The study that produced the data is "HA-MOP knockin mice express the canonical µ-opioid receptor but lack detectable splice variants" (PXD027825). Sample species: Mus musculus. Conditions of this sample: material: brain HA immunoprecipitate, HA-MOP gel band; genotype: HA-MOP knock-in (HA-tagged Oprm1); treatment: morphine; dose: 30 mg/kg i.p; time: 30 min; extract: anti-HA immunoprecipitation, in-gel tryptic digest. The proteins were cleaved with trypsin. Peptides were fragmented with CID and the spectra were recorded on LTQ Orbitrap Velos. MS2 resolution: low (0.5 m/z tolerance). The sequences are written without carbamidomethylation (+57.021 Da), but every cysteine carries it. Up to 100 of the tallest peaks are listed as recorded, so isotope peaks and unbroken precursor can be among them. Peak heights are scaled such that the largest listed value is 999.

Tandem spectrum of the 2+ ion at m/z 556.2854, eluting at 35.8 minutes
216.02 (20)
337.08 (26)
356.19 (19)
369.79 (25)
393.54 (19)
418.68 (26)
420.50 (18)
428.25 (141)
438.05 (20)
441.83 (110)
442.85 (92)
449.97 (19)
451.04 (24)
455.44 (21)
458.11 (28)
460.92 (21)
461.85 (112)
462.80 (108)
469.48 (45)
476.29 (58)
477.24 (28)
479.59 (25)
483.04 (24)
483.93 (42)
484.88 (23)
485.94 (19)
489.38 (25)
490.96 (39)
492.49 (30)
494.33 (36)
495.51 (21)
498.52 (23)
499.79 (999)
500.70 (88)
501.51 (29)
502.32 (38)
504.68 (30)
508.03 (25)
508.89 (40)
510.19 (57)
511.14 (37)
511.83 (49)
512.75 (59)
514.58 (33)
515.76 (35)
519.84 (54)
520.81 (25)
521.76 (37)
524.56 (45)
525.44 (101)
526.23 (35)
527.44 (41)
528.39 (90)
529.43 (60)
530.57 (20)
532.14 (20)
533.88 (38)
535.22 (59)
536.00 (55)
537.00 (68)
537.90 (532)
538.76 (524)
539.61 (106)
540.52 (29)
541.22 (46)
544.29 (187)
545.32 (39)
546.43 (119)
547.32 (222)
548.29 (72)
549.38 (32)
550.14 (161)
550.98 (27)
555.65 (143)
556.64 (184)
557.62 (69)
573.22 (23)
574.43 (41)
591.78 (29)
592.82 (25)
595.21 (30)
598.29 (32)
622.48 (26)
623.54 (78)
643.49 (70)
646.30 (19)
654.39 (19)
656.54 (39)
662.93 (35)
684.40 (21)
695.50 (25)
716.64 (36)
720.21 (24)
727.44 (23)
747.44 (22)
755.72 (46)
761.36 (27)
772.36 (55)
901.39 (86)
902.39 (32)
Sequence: IPEESQPPSK
P(correct): 85%
Alternatives: anything else, probability 15%
Elemental formula: C48H78N12O18; Calculated monoisotopic mass: 1110.5557 Da; Cleavages seen: 4 of 9; Protein match: Rap guanine nucleotide exchange factor-like 1 (Rapgefl1, Q68EF8); Protein's organism: Mus musculus; Measured neutral mass: 1110.556 Da
Peak identities: y4 428.25, y6 643.49, y8 901.39, y9^2+ 499.79, b4 469.48, b6 684.40, a5 528.39, precursor-18^2+ 547.32, y8 13C 902.39